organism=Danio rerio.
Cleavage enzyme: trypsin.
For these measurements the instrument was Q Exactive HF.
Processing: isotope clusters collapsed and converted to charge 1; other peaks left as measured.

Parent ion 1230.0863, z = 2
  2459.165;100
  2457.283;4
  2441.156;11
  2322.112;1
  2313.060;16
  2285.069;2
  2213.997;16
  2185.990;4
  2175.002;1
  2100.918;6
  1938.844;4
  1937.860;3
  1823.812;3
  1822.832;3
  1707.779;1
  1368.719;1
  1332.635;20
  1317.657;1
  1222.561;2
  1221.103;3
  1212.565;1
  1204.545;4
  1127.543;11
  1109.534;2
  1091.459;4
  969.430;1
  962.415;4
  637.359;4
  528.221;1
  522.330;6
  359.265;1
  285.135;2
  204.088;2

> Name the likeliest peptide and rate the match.
HFNEYRDELKPFMDDYLVK - confident, 99%

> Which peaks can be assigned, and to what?
285.135	b2
359.265	y3
522.330	y4
528.221	b4
637.359	y5
962.415	b7
969.430	b15++
1091.459	b8
1109.534	y9-H2O
1127.543	y9
1204.545	b9
1221.103	precursor-H2O++
1332.635	b10
1368.719	y11
1707.779	b13
1822.832	b14
1937.860	b15
2100.918	b16
2185.990	a17
2213.997	b17
2285.069	a18
2313.060	b18
2322.112	y18
2459.165	precursor